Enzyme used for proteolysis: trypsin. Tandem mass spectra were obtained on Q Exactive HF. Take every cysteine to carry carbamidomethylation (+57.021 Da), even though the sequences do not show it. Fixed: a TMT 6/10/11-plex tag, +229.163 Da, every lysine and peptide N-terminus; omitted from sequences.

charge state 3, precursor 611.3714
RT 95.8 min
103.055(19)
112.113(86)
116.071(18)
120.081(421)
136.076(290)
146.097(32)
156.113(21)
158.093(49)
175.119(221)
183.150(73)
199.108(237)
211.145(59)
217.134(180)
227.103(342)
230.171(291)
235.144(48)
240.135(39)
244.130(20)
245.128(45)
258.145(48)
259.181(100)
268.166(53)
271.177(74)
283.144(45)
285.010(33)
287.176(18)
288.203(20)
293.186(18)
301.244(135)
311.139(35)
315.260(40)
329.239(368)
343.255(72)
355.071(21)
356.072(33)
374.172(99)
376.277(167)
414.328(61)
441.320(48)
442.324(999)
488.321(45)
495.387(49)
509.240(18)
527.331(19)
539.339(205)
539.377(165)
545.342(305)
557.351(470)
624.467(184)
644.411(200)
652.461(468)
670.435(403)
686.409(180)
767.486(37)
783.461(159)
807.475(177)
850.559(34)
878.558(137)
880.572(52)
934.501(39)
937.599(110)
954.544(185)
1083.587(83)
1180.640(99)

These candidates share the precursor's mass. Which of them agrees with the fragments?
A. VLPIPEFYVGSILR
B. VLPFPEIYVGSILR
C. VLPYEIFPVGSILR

Option A: VLPIPEFYVGSILR. b and y ion matches: 14 for A, 9 for B and 8 for C.

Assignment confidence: 0.99
Identified fragments: [(175.12, "y1"), (288.20, "y2"), (488.32, "y4"), (545.34, "y5"), (644.41, "y6"), (807.48, "y7"), (954.54, "y8"), (1083.59, "y9"), (1180.64, "y10"), (329.24, "b1"), (442.32, "b2"), (539.38, "b3"), (652.46, "b4"), (878.56, "b6"), (158.09, "y1-NH3"), (271.18, "y2-NH3"), (527.33, "y5-H2O"), (301.24, "a1"), (414.33, "a2"), (624.47, "a4"), (850.56, "a6"), (183.15, "internal-LP-CO"), (199.11, "internal-PE-CO"), (211.15, "internal-LP"), (227.10, "internal-PE"), (240.14, "internal-GSI-H2O"), (244.13, "internal-VGS"), (258.15, "internal-GSI"), (283.14, "internal-FY-CO"), (311.14, "internal-FY"), (374.17, "internal-PEF"), (120.08, "immonium F"), (136.08, "immonium Y"), (230.17, "intact tag")]